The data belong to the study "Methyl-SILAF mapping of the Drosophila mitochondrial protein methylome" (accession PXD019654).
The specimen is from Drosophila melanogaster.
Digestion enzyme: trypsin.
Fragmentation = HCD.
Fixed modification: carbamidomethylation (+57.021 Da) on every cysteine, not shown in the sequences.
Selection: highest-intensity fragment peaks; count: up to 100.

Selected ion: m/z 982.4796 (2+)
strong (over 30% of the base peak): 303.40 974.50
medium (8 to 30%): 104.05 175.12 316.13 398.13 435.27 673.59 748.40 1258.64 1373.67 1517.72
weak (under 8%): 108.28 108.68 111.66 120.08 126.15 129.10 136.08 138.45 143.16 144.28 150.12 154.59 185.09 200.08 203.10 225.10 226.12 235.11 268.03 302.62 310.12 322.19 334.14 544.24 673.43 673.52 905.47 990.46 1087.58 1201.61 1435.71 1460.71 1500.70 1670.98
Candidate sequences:
1) TTMLGSN[Deamidated]GNIPEPTDLFR (very high)
Modified residues: deamidation on N7
Elemental formula: C84H134N22O30S
Error: +4.6 ppm
Share of listed intensity explained: 59%
From protein: NAD kinase 2, mitochondrial (Nadk2, A0A0B4KEG0)
Location: 189-206
Taxon: Drosophila melanogaster
Observed mass: 1962.945 Da
What each peak is:
974.50 y8
748.40 y6
316.13 b3-H2O
1517.72 y14
1373.67 y12
1258.64 y11
435.27 y3
104.05 M immonium
175.12 y1
334.14 b3
1087.58 y9
120.08 F immonium
203.10 b2
1201.61 y10
185.09 b2-H2O
990.46 b10
1460.71 y13
1500.70 y14-NH3
322.19 y2